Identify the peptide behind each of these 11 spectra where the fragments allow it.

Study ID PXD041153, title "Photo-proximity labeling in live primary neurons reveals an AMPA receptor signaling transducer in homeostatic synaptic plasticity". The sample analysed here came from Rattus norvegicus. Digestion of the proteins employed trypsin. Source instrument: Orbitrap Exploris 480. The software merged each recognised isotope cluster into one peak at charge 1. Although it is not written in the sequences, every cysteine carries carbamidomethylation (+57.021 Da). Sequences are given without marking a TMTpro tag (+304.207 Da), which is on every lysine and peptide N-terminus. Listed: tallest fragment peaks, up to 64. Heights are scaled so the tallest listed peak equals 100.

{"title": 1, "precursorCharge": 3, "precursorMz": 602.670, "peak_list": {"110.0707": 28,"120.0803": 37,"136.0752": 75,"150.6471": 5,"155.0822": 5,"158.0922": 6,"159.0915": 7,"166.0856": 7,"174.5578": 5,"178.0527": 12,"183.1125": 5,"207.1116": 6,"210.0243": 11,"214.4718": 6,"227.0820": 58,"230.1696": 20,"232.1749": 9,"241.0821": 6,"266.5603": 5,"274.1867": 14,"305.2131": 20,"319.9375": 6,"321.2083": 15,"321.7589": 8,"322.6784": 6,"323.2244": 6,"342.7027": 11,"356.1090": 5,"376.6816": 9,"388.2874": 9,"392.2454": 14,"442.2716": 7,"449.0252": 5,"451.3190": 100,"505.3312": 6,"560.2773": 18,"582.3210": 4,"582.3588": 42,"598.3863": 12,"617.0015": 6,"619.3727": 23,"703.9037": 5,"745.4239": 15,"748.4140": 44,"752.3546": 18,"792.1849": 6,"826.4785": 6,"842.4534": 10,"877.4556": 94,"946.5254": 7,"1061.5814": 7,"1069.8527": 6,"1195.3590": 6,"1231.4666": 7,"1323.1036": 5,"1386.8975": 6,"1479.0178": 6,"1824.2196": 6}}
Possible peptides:
* SLNEELAYMK: 99%
Peak assignments: y1 451.3190, b5 877.4556, immonium Y 136.0752, b4 748.4140, y2 582.3588, b3 619.3727, intact tag 305.2131, y3 745.4239, b1 392.2454, b7 1061.5814, b2 505.3312

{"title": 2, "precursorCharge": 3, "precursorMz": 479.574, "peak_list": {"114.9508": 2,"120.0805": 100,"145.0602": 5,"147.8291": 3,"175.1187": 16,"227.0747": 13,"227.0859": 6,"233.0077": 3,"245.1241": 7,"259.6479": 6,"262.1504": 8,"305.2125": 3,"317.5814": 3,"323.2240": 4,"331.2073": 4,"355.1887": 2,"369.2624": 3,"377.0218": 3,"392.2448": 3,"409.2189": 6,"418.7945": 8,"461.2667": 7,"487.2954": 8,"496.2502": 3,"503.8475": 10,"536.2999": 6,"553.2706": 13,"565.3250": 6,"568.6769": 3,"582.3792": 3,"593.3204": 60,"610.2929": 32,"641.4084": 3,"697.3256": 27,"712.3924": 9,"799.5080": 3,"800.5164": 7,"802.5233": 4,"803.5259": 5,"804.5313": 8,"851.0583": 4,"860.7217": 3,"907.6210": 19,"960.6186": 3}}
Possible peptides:
* SSGGFSGGSFSR: 99%
Peak assignments: immonium F 120.0805, b4 593.3204, y6 610.2929, y7 697.3256, y1 175.1187, y5 553.2706, y2 262.1504, b2-18 461.2667, y2-17 245.1241, b3 536.2999, y3 409.2189, a4 565.3250, int SG 145.0602, y4 496.2502, intact tag 305.2125, b1 392.2448

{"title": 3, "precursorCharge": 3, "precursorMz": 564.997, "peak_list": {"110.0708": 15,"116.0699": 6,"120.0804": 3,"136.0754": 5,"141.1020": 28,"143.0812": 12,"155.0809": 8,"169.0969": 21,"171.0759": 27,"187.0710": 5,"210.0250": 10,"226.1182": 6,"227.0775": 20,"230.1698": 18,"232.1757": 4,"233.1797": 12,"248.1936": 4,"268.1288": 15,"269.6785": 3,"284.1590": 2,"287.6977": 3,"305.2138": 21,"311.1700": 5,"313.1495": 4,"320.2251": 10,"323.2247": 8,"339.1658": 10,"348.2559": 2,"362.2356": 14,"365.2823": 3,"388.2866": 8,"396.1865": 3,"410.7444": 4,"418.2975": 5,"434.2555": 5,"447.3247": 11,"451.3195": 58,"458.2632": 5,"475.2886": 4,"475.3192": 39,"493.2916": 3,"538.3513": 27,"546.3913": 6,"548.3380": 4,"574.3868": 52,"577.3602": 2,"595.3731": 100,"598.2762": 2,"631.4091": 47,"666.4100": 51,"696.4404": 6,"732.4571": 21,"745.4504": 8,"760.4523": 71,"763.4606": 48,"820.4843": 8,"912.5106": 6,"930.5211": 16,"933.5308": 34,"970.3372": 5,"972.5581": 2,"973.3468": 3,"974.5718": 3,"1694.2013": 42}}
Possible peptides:
* GLVGEP(ox)GPAGSK: 90%
Peak assignments: y3 595.3731, b5 760.4523, y1 451.3195, b3 574.3868, y4 666.4100, y5 763.4606, b4 631.4091, b2 475.3192, y7 933.5308, int PA-28 141.1020, int P(ox)G 171.0759, y2 538.3513, int PA 169.0969, a5 732.4571, intact tag 305.2138, b7 930.5211, int P(ox)GP 268.1288, b1 362.2356, int P(ox)G-28 143.0812, a2 447.3247, int P(ox)GPA 339.1658, y6 820.4843, y5-18 745.4504, int GP 155.0809, int GPA 226.1182, b7-18 912.5106, a3 546.3913, y7-18^2+ 458.2632, int GE 187.0710, y6^2+ 410.7444, int PAGS 313.1495, int P(ox)GPAG 396.1865, y2^2+ 269.6785, y3-18 577.3602

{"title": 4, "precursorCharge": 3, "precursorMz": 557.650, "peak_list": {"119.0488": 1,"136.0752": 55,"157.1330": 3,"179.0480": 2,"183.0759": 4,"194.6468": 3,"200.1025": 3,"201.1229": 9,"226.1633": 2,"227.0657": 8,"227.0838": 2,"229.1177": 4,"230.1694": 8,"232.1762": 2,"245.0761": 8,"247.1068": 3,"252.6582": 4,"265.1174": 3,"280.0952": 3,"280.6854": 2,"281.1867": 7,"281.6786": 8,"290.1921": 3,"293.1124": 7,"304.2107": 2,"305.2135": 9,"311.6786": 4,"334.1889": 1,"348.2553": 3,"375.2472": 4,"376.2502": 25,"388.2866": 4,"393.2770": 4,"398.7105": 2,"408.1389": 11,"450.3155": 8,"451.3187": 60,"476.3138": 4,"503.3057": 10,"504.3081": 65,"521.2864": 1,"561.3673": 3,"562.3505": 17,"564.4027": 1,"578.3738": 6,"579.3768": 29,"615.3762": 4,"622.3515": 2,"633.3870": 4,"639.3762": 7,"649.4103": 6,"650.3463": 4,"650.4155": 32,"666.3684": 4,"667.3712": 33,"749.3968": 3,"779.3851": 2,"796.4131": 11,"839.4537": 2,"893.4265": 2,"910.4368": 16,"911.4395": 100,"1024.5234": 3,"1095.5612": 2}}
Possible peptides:
* AQYEEVARRSR at M+2: 90%
Peak assignments: b2 504.3081, immonium Y 136.0752, b3 667.3712, b1 376.2502, b4 796.4131, intact tag 305.2135, a3 639.3762, b3-17 650.3463, a2 476.3138, b6 1024.5234, a1 348.2553, b4-17 779.3851, b7 1095.5612

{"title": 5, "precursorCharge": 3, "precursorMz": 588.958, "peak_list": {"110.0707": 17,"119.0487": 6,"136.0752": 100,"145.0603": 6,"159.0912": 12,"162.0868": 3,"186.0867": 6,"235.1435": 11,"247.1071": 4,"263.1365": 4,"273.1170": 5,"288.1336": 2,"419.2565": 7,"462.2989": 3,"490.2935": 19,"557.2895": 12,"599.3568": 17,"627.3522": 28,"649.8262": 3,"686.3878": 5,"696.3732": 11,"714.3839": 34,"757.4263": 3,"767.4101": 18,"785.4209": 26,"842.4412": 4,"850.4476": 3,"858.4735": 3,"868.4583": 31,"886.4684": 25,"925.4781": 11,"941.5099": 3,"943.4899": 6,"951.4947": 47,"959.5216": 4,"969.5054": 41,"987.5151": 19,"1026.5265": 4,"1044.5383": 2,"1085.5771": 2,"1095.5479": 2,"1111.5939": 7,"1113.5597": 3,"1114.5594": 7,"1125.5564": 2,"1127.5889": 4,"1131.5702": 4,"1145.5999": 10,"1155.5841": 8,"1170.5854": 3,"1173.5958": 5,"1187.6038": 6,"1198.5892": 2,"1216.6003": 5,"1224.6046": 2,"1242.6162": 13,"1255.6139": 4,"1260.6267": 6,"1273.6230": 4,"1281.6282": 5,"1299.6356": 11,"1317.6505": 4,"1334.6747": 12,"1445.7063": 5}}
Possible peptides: unknown

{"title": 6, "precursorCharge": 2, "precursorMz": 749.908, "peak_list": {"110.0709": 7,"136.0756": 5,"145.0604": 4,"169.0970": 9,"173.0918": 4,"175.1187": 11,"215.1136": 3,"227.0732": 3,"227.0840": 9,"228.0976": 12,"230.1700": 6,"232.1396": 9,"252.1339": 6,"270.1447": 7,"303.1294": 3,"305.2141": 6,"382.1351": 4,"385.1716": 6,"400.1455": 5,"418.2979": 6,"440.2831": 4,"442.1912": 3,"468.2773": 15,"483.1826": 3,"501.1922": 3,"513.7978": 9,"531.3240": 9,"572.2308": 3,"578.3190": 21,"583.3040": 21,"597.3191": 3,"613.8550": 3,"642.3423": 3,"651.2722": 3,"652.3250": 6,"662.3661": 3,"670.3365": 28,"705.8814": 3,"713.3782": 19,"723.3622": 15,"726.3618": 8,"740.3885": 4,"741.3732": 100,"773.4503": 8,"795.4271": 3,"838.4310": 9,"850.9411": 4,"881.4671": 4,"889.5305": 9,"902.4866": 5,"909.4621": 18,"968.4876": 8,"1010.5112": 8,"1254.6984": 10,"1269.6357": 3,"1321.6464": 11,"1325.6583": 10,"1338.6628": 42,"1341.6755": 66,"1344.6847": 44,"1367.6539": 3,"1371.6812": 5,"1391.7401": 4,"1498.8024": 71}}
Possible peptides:
* YEELQ(deam)VTVGR: 75%
* another sequence or form: 25%
Peak assignments: precursor 1498.8024, b1 468.2773, y1 175.1187, y5 531.3240, y2 232.1396, b5 968.4876, y7 773.4503, b3 726.3618, intact tag 305.2141, y8 902.4866, immonium Y 136.0756, a1 440.2831, y2-17 215.1136, b2 597.3191

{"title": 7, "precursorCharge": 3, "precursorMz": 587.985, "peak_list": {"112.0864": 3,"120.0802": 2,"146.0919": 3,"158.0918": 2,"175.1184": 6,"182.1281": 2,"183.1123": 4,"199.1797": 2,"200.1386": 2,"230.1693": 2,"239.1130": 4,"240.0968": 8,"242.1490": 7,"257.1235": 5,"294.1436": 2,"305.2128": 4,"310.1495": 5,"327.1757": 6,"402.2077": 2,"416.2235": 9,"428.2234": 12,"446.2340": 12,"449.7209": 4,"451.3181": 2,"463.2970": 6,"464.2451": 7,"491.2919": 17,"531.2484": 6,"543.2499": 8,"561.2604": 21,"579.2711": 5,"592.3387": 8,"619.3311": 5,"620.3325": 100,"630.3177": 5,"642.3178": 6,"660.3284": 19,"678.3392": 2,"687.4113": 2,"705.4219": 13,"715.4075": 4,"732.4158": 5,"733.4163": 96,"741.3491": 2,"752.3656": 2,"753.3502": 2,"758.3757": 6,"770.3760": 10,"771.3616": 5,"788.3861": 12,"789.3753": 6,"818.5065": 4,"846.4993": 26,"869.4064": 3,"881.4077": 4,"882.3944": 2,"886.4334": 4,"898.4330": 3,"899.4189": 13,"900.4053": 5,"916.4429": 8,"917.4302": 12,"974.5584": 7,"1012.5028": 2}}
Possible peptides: unidentified

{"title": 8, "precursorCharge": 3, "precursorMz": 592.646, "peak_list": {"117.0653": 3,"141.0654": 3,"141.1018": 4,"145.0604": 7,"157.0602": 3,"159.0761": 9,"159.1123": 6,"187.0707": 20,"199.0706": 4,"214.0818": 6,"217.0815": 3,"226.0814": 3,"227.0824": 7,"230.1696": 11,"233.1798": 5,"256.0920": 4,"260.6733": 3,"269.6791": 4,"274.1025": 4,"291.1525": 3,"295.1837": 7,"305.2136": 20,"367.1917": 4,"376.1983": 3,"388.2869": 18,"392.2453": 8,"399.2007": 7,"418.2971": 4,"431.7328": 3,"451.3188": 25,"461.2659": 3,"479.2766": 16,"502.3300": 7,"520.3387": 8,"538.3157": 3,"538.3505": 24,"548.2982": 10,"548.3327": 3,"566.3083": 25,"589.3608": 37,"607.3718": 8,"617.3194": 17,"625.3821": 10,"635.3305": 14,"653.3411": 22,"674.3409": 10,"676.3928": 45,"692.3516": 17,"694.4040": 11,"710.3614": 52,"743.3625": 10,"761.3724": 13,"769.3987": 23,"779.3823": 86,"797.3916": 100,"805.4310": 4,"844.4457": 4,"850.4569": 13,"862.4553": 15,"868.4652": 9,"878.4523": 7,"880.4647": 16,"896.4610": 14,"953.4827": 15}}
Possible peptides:
* SSSSGSVGES(-h2o)SSK: 65%
* SSSSGSVGESS(-h2o)SK: 10%
* SSSSGSVGE(-h2o)SSSK: 10%
* another sequence or form: 15%
Peak assignments (first sequence): b6 797.3916, b6-18 779.3823, b5 710.3614, y4-18 676.3928, y1 451.3188, b3 566.3083, y2 538.3505, a6 769.3987, b4 653.3411, int GE 187.0707, intact tag 305.2136, b5-18 692.3516, y6 880.4647, b2 479.2766, b8 953.4827, y6-18 862.4553, b4-18 635.3305, b7 896.4610, y4 694.4040, y3 625.3821, b3-18 548.2982, int GE-28 159.0761, a7 868.4652, y3-18 607.3718, b1 392.2453, y2-18 520.3387, b7-18 878.4523, int SG 145.0604, int GES(-h2o) 256.0920, int ES(-h2o) 199.0706, y5-18 805.4310, y2^2+ 269.6791, y6-18^2+ 431.7328, y2-18^2+ 260.6733, a3 538.3157, int SG-28 117.0653, b2-18 461.2659, int S(-h2o)S 157.0602

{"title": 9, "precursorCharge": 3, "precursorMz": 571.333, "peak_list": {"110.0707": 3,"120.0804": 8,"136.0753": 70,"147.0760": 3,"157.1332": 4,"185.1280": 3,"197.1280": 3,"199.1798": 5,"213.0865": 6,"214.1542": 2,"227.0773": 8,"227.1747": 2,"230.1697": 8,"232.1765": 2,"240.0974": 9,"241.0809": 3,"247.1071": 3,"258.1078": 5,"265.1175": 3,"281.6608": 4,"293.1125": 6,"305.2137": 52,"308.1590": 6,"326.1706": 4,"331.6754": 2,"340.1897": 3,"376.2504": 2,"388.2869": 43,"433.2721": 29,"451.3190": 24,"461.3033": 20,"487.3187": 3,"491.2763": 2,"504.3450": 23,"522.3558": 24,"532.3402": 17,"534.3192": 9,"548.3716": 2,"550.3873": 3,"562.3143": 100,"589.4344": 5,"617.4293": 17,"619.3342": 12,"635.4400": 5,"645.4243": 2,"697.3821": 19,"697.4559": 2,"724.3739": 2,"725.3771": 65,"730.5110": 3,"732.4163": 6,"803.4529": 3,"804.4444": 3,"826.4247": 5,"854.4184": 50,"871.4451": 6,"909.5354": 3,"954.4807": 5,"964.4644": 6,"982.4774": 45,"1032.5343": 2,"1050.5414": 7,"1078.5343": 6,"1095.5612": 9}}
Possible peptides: not identified

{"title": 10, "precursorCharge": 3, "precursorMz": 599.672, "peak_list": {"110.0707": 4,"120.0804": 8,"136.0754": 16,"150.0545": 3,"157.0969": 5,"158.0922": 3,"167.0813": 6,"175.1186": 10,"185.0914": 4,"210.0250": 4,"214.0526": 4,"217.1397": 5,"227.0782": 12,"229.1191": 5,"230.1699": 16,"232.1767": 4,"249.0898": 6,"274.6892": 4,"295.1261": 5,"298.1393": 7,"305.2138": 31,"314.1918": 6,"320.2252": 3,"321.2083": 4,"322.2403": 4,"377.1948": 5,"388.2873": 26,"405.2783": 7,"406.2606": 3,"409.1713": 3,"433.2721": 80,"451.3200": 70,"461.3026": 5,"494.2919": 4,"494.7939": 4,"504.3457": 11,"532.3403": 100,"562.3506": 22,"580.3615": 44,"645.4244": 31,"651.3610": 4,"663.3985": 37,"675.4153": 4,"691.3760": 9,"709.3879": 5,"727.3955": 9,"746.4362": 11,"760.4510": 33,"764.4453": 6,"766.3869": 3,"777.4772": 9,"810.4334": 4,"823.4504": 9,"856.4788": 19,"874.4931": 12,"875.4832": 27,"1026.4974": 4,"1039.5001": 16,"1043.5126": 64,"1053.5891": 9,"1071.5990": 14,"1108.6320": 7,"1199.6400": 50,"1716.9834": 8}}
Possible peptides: no confident match

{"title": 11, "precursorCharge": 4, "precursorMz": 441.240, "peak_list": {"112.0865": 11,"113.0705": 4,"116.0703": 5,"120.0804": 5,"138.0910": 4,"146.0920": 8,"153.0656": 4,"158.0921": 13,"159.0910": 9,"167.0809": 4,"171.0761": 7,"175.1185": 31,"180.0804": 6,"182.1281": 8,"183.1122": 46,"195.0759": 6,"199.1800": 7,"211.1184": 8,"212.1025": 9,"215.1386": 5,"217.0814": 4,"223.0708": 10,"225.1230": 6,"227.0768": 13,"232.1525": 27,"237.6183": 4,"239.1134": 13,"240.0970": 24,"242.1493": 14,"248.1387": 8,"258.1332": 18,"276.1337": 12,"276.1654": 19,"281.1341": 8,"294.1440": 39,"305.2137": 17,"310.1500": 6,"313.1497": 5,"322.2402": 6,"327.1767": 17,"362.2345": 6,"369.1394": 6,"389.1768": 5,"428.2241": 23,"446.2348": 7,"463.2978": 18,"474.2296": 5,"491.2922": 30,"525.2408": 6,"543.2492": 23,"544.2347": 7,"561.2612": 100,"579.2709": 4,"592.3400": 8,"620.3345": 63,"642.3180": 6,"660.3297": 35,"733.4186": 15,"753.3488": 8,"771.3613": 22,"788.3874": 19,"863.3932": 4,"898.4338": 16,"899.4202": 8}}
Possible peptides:
* WELLQQVDTS(-h2o)TR: 40%
* WELLQQVDT(-h2o)STR: 40%
* WELLQQVDTST(-h2o)R: 5%
Peak assignments (first sequence): y5 561.2612, b2 620.3345, y6 660.3297, y1 175.1185, b1 491.2922, y5-18 543.2492, y4-18 428.2241, y7-17 771.3613, y7 788.3874, y2 276.1654, a1 463.2978, y3-18 327.1767, intact tag 305.2137, y8-18 898.4338, b3 733.4186, int LQ 242.1493, y1-17 158.0921, immonium R-17 112.0865, immonium W 159.0910, y8-17 899.4202, y5^2+ 281.1341, a2 592.3400, y5-17 544.2347, int TS(-h2o) 171.0761, y4 446.2348, y6-18 642.3180, int DT 217.0814, int TS(-h2o)-18 153.0656